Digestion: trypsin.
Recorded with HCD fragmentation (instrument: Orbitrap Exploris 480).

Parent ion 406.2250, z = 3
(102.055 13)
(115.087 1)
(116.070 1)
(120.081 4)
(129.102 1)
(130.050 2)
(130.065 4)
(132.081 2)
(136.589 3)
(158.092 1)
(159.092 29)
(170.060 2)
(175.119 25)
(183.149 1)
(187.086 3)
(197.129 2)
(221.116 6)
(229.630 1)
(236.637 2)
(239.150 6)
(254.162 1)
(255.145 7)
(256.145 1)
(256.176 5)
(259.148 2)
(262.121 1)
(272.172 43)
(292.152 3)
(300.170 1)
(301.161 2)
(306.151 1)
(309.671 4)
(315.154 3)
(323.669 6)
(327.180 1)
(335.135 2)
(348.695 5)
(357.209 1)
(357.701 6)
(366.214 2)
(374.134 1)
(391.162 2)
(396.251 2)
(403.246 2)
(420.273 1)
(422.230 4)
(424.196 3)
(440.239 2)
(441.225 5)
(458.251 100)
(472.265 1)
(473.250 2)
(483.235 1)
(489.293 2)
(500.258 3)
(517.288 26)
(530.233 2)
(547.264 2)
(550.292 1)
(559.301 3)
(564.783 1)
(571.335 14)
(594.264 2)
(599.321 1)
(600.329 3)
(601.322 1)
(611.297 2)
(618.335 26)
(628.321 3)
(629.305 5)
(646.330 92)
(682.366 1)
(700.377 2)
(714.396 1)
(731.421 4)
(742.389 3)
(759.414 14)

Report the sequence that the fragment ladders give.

Precursor m/z 406.2250, charge 3+, neutral mass 1215.653 Da.

y-ion series, C-terminus onward, starting at 19.018 (water plus a proton):
y1 175.119: +156.101 = R
y2 272.172: +97.053 = P
y3 458.251: +186.079 = W
y4 571.335: +113.084 = L/I
y5 700.377: +129.042 = E
From: last y ion; to: whole peptide (MH+); difference: 516.28 = an unassigned stretch

The b-ion series, read from the N-terminus, with a start of 1.007 (one proton):
b2 256.176: +255.169 = possibly R + V
b3 403.246: +147.070 = F
b4 517.288: +114.042 = N
b5 646.330: +129.042 = E
b6 759.414: +113.084 = L/I
End of the b ladder to MH+ - H2O: 439.24 = an unassigned stretch

The steps fix (255.169 Da)FNELWPR, where a mass stands for residues that they leave open. Leu and Ile weigh the same, so both are written L.

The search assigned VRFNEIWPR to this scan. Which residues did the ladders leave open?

255.169: VR, 255.170 by calculation
Its calculated mass is 1215.651 Da, and the precursor gives 1215.653.

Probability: 99%
Fragment ions:
102.06 → imm. E
120.08 → b2-NH3++
136.59 → y2++
158.09 → y1-NH3
159.09 → imm. W
175.12 → y1
221.12 → y3-NH3++
229.63 → y3++
239.15 → b2-NH3
254.16 → y2-H2O
255.15 → y2-NH3
256.18 → b2
259.15 → b4++
262.12 → FN internal
272.17 → y2
300.17 → IW internal
315.15 → b5-NH3++
323.67 → b5++
391.16 → FNE internal
403.25 → b3
440.24 → y3-H2O
441.23 → y3-NH3
458.25 → y3
473.25 → b7++
489.29 → a4
500.26 → b4-NH3
517.29 → b4
547.26 → RFNE internal
550.29 → y8-H2O++
559.30 → y8++
571.34 → y4
618.34 → a5
628.32 → b5-H2O
629.31 → b5-NH3
646.33 → b5
682.37 → y5-H2O
700.38 → y5
731.42 → a6
742.39 → b6-NH3
759.41 → b6